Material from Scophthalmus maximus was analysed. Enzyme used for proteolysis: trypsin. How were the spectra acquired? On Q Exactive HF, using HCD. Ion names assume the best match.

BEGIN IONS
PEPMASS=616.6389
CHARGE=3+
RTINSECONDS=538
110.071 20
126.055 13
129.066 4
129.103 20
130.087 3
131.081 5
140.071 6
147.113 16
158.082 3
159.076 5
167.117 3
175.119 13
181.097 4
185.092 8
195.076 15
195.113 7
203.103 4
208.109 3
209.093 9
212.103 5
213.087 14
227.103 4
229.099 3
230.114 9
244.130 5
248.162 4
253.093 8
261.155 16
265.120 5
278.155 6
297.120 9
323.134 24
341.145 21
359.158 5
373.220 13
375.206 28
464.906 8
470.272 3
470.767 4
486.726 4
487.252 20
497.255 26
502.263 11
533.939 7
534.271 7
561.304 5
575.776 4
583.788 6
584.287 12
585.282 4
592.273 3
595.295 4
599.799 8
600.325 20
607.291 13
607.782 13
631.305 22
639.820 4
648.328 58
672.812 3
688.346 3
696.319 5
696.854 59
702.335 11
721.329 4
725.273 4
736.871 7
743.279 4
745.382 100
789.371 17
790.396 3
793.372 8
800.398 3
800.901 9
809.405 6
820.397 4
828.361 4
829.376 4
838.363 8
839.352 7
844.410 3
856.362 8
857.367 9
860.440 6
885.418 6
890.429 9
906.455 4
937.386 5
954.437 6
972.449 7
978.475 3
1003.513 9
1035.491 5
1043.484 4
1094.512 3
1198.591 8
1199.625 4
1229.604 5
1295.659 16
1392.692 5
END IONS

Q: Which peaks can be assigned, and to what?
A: 147.113 (y1 +K), 261.155 (y2 +N), 131.081 (y2^2+), 487.252 (y4 +PE), 244.130 (y4^2+), 600.325 (y5 +L), 844.410 (y7 +ED), 1198.591 (y10 +PKE), 599.799 (y10^2+), 1295.659 (y11 +P), 648.328 (y11^2+), 1392.692 (y12 +P), 696.854 (y12^2+), 745.382 (y13^2+ +P), 497.255 (y13^3+), 809.405 (y14^2+ +Q), 359.158 (b3 +ETQ), 129.103 (y1-H2O), 130.087 (y1-NH3), 639.820 (y11-NH3^2+), 688.346 (y12-NH3^2+), 736.871 (y13-NH3^2+), 800.398 (y14-H2O^2+), 800.901 (y14-NH3^2+), 213.087 (b2-H2O), 341.145 (b3-H2O), 672.812 (b12-NH3^2+), 203.103 (a2), 167.117 (int. PP-CO), 195.113 (int. PP), 209.093 (int. PE-H2O), 212.103 (int. TQ-H2O), 227.103 (int. PE), 230.114 (int. TQ), 696.319 (int. PPKEED)

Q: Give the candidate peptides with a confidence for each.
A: ETQPPPPKEEDLPENK 99%
Looks chimeric with: HDM[+15.9949]AGGASIPMK [z=2] - 253.093 (b2), 278.155 (y2), 375.206 (y3), 743.279 (b8), 856.362 (b9), 978.475 (y10)